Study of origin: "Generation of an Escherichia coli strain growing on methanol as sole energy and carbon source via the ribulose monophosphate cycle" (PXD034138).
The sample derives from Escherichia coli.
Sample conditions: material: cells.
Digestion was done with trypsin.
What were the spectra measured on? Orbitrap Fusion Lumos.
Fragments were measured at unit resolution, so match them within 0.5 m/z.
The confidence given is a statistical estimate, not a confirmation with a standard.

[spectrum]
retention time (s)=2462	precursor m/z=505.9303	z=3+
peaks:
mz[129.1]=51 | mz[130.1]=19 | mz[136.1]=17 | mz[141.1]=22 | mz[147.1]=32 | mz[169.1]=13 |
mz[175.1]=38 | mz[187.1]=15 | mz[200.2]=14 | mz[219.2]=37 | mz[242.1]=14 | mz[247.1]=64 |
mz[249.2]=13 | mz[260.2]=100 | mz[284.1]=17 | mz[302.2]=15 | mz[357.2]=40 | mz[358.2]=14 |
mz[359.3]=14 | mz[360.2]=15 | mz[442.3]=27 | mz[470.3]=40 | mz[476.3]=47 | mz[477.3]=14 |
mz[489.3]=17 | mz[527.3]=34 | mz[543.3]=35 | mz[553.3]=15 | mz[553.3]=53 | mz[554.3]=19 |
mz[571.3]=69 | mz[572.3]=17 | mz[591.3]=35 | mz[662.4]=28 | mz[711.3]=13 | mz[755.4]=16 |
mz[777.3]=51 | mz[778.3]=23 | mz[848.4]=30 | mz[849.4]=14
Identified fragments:
ion	m/z
y1 +R	175.1
y4 +TVT	476.3
y5 +D	591.3
y6 +A	662.4
y7 +N(+0.98)	777.3
y8 +A	848.4
b3 +RAE	357.2
b4 +I	470.3
b5-H2O	553.3
a1	129.1
a2	200.2
a4	442.3
b5 or b11++	571.3
b3 iso1	358.2
y4 iso1	477.3
y7 iso1	778.3
y8 iso1	849.4
Peptide: RAEITPAN(+0.98)ADTVTR
Reliability: almost certain, 99%
Modified residues: deamidation on N8
Chemical formula: C62H106N20O24
Bonds covered: 8 of 13
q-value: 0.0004
Protein: 2,3,4,5-tetrahydropyridine-2,6-dicarboxylate N-succinyltransferase (dapD, Q8X8Y7)
Taxon: Escherichia coli
Order taken from the database: R1-E3, T5-P6, T11-T13